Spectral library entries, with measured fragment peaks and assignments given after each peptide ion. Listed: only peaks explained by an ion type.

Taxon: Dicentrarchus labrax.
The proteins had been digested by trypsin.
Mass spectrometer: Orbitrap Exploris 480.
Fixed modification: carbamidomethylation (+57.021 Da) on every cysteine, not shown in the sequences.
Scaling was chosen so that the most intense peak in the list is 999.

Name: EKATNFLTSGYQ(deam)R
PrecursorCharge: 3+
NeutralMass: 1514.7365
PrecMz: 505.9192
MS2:
120.081 | 840 immonium F;
136.076 | 191 immonium Y;
175.119 | 227 y1;
240.135 | 119 b2-H2O;
287.134 | 75 y2-NH3;
306.146 | 47 y5++;
412.219 | 53 b4-H2O;
444.234 | 38 b8-H2O++;
467.225 | 76 y3;
524.247 | 309 y4;
544.273 | 88 b5;
611.279 | 505 y5;
673.329 | 143 b6-H2O;
691.339 | 197 b6;
712.326 | 999 y6;
807.397 | 74 y7-H2O;
825.411 | 93 y7
Confidence: 99%

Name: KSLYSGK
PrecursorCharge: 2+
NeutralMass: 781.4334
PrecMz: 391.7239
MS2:
129.102 | 931 y1-H2O;
130.086 | 166 y1-NH3;
136.076 | 159 immonium Y;
147.113 | 190 y1;
173.129 | 42 internal SL-CO;
186.124 | 59 y2-H2O;
199.108 | 39 b2-NH3;
201.122 | 64 internal SL;
204.134 | 224 y2;
216.133 | 22 b2;
249.161 | 48 internal LY-CO;
251.103 | 26 internal YS;
273.157 | 26 y3-H2O;
277.153 | 21 internal LY;
291.166 | 376 y3;
311.210 | 15 b3-H2O;
312.193 | 18 b3-NH3;
346.177 | 18 internal SLY-H2O;
364.187 | 50 internal SLY;
382.717 | 81 p-H2O++;
383.211 | 363 p-NH3++;
436.221 | 34 y4-H2O;
451.218 | 23 internal SLYS;
454.229 | 314 y4;
492.279 | 15 b4;
561.299 | 17 b5-H2O;
567.312 | 217 y5;
579.317 | 20 b5;
618.326 | 21 b6-H2O;
636.336 | 83 b6;
654.346 | 999 y6
Confidence: 99%

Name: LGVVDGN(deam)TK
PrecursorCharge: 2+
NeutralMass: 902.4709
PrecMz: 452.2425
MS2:
129.102 | 761 y1-H2O;
130.086 | 195 y1-NH3;
143.118 | 365 a2;
147.113 | 265 y1;
157.097 | 60 internal GV;
171.113 | 328 b2;
171.149 | 147 internal VV-CO;
199.143 | 59 internal VV;
215.103 | 34 internal VD;
230.150 | 67 y2-H2O;
248.160 | 999 y2;
256.166 | 50 internal GVV;
270.182 | 182 b3;
363.186 | 72 y3;
387.148 | 60 internal VDGN(deam);
389.132 | 30 internal DGN(deam)T;
402.200 | 37 y4-H2O;
420.208 | 330 y4;
517.227 | 34 y5-H2O;
535.236 | 396 y5;
616.291 | 63 y6-H2O;
634.304 | 460 y6;
733.376 | 112 y7;
772.385 | 28 y8-H2O;
790.394 | 506 y8
Confidence: 99%

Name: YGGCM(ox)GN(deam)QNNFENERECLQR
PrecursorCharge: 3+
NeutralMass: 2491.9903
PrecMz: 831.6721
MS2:
133.043 | 204 immonium C(cam);
136.076 | 523 immonium Y;
175.119 | 157 y1;
190.064 | 38 internal GC-CO;
193.098 | 50 a2;
218.060 | 106 internal GC;
221.092 | 159 b2;
275.083 | 89 internal GGC;
278.116 | 124 b3;
410.149 | 65 a4;
438.149 | 100 b4;
552.766 | 141 y8++;
576.298 | 45 y4;
617.293 | 110 y9++;
688.307 | 64 y5-NH3;
690.816 | 154 y10++;
739.322 | 84 y11-NH3++;
747.838 | 239 y11++;
796.352 | 68 y12-NH3++;
804.855 | 238 y12++;
805.362 | 415 y12++ isotope;
860.374 | 146 y13-NH3++;
868.893 | 442 y13++;
917.906 | 95 y14-NH3++;
926.402 | 348 y14++;
945.928 | 39 y15-H2O++;
946.402 | 149 y15-NH3++;
954.918 | 999 y15++;
1019.941 | 52 y16-NH3++;
1020.452 | 80 y16-NH3++ isotope;
1028.435 | 239 y16++
Confidence: 85%
Not ruled out: YGGCM(ox)GNQN(deam)NFENERECLQR | 5%